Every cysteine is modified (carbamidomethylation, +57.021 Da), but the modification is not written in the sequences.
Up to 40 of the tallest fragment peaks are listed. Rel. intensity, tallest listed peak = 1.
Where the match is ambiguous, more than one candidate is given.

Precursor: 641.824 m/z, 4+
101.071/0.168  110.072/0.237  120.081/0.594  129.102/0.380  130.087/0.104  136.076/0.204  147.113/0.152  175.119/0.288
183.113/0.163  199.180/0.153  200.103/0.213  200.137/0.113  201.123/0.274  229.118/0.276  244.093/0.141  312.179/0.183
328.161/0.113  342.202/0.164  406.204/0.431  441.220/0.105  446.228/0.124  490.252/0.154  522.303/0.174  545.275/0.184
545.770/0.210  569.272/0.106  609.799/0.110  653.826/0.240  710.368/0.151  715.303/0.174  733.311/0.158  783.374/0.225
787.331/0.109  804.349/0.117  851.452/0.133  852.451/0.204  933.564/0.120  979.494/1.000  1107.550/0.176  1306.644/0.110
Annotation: y(1) +R 175.119 | y(2) +H 312.179 | y(3) +E 441.220 | y(6) +NEV 783.374 | y(8) +PV 979.494 | y(8)^2 490.252 | y(9) +Q 1107.550 | y(11) +AQ 1306.644 | y(11)^2 653.826 | y(12)^2 +I 710.368 | b(2) +EV 229.118 | b(6) 733.311 | b(7) +A 804.349 | y(9)-H2O^2 545.275 | y(9)-NH3^2 545.770 | y(10)-NH3^2 609.799 | b(6)-H2O 715.303 | b(7)-NH3 787.331 | a(2) 201.123 | int AQ 200.103 | int NE 244.093 | int AQQ 328.161 | int IDL 342.202 | imm Q 101.071 | imm H 110.072 | imm F 120.081
Rank 1: EVNENFAIDLIAQQPVNEVEHR
Confidence: high
Monoisotopic mass: 2563.2667 Da
Share of listed intensity explained: 70%
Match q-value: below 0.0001
Taxon: Mus musculus
Residues the ladder does not order: E1-V2, N3-F6, I8-L10, A12-Q13, P15-V16, N17-V19

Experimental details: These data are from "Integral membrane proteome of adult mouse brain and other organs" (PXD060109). Sample source (organism): Mus musculus. Protease for the digest: trypsin.